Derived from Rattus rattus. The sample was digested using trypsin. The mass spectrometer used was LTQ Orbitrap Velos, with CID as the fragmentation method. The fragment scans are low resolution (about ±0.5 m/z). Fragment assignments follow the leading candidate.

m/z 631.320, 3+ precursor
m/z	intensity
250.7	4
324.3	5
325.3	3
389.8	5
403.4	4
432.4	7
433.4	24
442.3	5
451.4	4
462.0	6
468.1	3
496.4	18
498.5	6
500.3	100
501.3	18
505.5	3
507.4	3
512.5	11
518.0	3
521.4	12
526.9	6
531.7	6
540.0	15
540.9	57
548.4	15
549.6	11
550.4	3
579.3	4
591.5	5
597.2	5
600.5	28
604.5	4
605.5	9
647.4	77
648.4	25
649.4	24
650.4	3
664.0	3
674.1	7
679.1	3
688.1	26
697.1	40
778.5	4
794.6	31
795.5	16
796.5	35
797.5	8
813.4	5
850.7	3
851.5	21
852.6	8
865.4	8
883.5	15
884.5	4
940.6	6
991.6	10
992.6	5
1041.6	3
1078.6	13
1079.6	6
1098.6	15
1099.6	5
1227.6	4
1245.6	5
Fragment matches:
- y3 +LDR, 403.4
- y4 +P, 500.3
- y4^2, 250.7
- y5 +F, 647.4
- y5^2, 324.3
- y6 +F, 794.6
- y7 +G, 851.5
- y9^2 +GT, 505.5
- b1 +[iTRAQ8plex]-Q, 433.4
- b2 +D, 548.4
- b4 +TF, 796.5
- b5 +S, 883.5
- b6 +G, 940.6
- b7 +T, 1041.6
- b7^2, 521.4
- b8 +G, 1098.6
- b9 +F, 1245.6
- b10^2 +F, 697.1
- y9-H2O, 991.6
- y9-H2O^2, 496.4
- y10-H2O, 1078.6
- y10-H2O^2, 540.0
- b4-H2O, 778.5
- b5-H2O, 865.4
- b7-H2O^2, 512.5
- b8-H2O^2, 540.9
- b10-H2O^2, 688.1
- y4 M+1, 501.3
- y5 M+1, 648.4
- y6 M+1, 795.5
- b4 M+1, 797.5
- y7 M+1, 852.6
- b5 M+1, 884.5
- y9-H2O M+1, 992.6
- b8 M+1, 1099.6
Peptide: [iTRAQ8plex]-QDTFSGTGFFPLDR
Match confidence: firm
Molecular formula: C79[13C]7H126N21[15N]O26
Calculated mass: 1890.9419 Da
Intensity explained: 79%
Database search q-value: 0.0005